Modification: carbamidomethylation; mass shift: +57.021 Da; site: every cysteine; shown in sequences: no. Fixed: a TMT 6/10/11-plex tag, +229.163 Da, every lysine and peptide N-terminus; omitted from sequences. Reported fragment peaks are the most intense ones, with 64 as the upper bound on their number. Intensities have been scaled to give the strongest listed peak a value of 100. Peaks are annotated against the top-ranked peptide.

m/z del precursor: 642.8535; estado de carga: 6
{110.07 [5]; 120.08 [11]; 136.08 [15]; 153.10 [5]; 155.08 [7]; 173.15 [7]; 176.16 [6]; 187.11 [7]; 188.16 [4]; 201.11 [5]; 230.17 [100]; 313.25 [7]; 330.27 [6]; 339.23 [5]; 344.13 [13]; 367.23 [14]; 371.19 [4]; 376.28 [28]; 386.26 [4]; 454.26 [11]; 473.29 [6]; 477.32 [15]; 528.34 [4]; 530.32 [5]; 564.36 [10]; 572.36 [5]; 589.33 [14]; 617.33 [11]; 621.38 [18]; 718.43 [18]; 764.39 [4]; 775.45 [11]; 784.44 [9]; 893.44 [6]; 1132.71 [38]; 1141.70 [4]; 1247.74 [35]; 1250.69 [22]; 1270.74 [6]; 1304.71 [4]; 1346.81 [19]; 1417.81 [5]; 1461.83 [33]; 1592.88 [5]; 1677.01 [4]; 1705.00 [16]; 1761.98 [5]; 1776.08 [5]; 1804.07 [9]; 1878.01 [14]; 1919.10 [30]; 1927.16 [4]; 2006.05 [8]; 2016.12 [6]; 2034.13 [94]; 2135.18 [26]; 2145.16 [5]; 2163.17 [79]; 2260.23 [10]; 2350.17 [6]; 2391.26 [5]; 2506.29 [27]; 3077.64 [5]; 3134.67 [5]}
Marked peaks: 230.17 -> intact tag, 2034.13 -> b(11), 2163.17 -> b(12), 1132.71 -> y(7), 1247.74 -> y(8), 1461.83 -> y(10), 1919.10 -> b(10), 376.28 -> y(1), 2506.29 -> b(15), 2135.18 -> a(12), 1250.69 -> b(6), 1346.81 -> y(9), 718.43 -> y(5), 621.38 -> y(4), 1705.00 -> b(8), 477.32 -> y(2), 136.08 -> immonium Y, 589.33 -> a(3), 367.23 -> b(1), 344.13 -> internal PMD, 617.33 -> b(3), 454.26 -> b(2), 775.45 -> y(6), 120.08 -> immonium F, 564.36 -> y(3), 2260.23 -> b(13), 1804.07 -> b(9), 784.44 -> internal PKVDD, 155.08 -> internal GP, 2016.12 -> b(11)-H2O, 473.29 -> internal DK, 893.44 -> b(5), 3077.64 -> b(18), 3134.67 -> b(19), 1776.08 -> a(9), 110.07 -> immonium H, 530.32 -> internal DKG, 2145.16 -> b(12)-H2O, 339.23 -> a(1), 572.36 -> internal KVD, 1592.88 -> y(11), 2391.26 -> b(14), 764.39 -> b(4), 1677.01 -> a(8)
First choice: HSYFEKPKVDDEPMDVDKGPGSTK 99%
Modified residues: only the fixed ones | Elemental formula: C158[13C]20H280N35[15N]5O51S | Calculated monoisotopic mass: 3851.0790 Da | Backbone bonds with an ion: 22 of 23 | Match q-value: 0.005 | Protein match: Protein Red (IK, Q13123) | Protein positions: 381-404 | Protein's organism: Homo sapiens

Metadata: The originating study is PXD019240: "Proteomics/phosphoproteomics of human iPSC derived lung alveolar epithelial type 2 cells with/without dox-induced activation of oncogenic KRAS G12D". Derived from Homo sapiens. Recorded for this sample: strain: iPSC line with NKX2-1 GFP and SFTPC tdTomato reporters; material: iPSC-derived alveolar epithelial type 2 cells; genotype: doxycycline-inducible KRAS G12D in AAVS1; extract: whole proteome; tmt mix: doxycycline vs vehicle. Protein digestion was performed with trypsin. Acquisition was done on Q Exactive HF-X. Fragments with a clear isotope pattern were recalculated as singly charged ions.